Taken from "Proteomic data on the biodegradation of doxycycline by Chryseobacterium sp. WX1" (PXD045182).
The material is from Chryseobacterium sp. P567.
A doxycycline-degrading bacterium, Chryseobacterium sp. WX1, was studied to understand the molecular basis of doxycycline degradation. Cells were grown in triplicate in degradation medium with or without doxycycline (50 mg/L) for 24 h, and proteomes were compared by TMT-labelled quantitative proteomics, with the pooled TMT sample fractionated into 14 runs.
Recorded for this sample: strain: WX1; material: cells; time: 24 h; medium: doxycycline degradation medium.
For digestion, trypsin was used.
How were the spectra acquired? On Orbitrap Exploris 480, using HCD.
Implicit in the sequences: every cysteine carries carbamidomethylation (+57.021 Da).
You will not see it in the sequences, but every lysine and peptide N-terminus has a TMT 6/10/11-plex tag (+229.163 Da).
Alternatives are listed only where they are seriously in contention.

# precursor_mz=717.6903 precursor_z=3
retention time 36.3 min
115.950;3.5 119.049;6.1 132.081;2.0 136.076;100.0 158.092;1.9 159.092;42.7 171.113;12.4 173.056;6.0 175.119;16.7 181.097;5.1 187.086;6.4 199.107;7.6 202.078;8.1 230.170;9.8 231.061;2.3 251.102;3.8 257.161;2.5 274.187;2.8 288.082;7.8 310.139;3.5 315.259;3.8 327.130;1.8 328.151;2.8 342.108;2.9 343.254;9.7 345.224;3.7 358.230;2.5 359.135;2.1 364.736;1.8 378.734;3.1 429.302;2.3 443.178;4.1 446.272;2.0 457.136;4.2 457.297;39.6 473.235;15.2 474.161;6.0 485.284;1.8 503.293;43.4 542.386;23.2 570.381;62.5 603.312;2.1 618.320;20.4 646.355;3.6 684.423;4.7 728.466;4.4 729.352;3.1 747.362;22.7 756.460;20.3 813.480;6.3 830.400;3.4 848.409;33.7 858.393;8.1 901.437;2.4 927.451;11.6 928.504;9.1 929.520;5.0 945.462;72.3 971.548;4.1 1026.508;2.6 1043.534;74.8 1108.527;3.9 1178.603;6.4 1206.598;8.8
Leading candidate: LNIWGDDYPTEDGTAVR
Confidence in the match: 0.99
Molecular formula: C92[13C]4H144N23[15N]O32 | Theoretical neutral mass: 2150.0483 Da | Cleavages seen: 16 of 16 | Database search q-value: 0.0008 | Source protein: UDP-glucose 4-epimerase (galE, A0A411DM85) | Stretches of unproven order: none
Peak annotations: {"immonium Y": 136.076, "b7": 1043.534, "y9": 945.462, "b3": 570.381, "y5": 503.293, "immonium W": 159.092, "b2": 457.297, "y8": 848.409, "a3": 542.386, "y7": 747.362, "y6": 618.320, "b4": 756.460, "y1": 175.119, "y9^2+": 473.235, "internal AV": 171.113, "y9-18": 927.451, "intact tag": 230.170, "b1": 343.254, "b6": 928.504, "b8": 1206.598, "internal GDD": 288.082, "internal PT": 199.107, "a8": 1178.603, "b5": 813.480, "internal WGDD": 474.161, "internal GD": 173.056, "internal PT-18": 181.097, "a4": 728.466, "internal PTED": 443.178, "y10": 1108.527, "a1": 315.259, "y3": 345.224, "internal PTE-18": 310.139, "y8-18": 830.400, "y7-18": 729.352, "internal PTE": 328.151, "y2": 274.187, "b7-17": 1026.508, "y2-17": 257.161, "a2": 429.302, "internal DD": 231.061, "internal WGD": 359.135, "y4": 446.272, "y1-17": 158.092, "y5-18": 485.284}